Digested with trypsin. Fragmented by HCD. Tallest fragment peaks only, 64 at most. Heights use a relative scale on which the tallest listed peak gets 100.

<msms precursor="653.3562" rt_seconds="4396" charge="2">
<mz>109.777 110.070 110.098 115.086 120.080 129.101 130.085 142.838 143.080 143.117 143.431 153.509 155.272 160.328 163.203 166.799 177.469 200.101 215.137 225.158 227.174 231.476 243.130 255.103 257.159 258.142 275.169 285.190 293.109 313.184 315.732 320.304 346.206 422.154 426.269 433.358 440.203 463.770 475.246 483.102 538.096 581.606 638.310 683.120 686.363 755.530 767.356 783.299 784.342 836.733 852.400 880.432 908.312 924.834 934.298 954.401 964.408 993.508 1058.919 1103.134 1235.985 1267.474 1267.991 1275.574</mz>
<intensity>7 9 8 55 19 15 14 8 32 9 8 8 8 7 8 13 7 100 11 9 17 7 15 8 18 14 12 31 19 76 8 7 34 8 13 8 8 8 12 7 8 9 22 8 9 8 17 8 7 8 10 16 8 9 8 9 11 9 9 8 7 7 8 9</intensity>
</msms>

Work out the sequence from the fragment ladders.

The neutral mass calculated from the precursor m/z 653.3562 and charge 2+ is 1304.698 Da.

y series, C-terminal residue first, counted from water plus a proton (19.018):
y2 275.169: +256.151 = a gap that may be K + Q (this step gives no order)
y3 346.206: +71.037 = A
y4 475.246: +129.040 = E
y5 638.310: +163.064 = Y
y6 767.356: +129.046 = E
y7 880.432: +113.076 = L/I
y8 993.508: +113.076 = L/I
From the final y ion to the full peptide (MH+): 312.20 = possibly R + R

For the b series, read from the N-terminus and start from a proton (1.007):
b? 143.080: +142.073 = possibly A + A
b? 200.101: +57.021 = G
b? 313.184: +113.083 = L/I
b? 426.269: +113.085 = L/I

Together the steps give (142.073 Da)GLLLEYEA(256.151 Da), with each open stretch written as its mass. L stands for leucine or isoleucine, which have the same mass.

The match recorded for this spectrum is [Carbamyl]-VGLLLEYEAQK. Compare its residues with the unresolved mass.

142.073 Da is [Carbamyl]-V, whose residues add up to 142.074.
256.151 Da is QK, whose residues add up to 256.154.
The whole peptide comes to 1304.698 Da, against 1304.698 measured.

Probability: 99%
Peak labels: 200.101 is b2, 313.184 is b3, 115.086 is a1, 346.206 is y3, 143.080 is b1, 285.190 is a3, 638.310 is y5, 293.109 is int. EY, 257.159 is y2-H2O, 767.356 is y6, 227.174 is int. LL, 880.432 is y7, 243.130 is int. LE, 129.101 is y1-H2O, 258.142 is y2-NH3, 130.085 is y1-NH3, 426.269 is b4, 275.169 is y2, 475.246 is y4, 215.137 is int. LE-CO, 993.508 is y8, 422.154 is int. EYE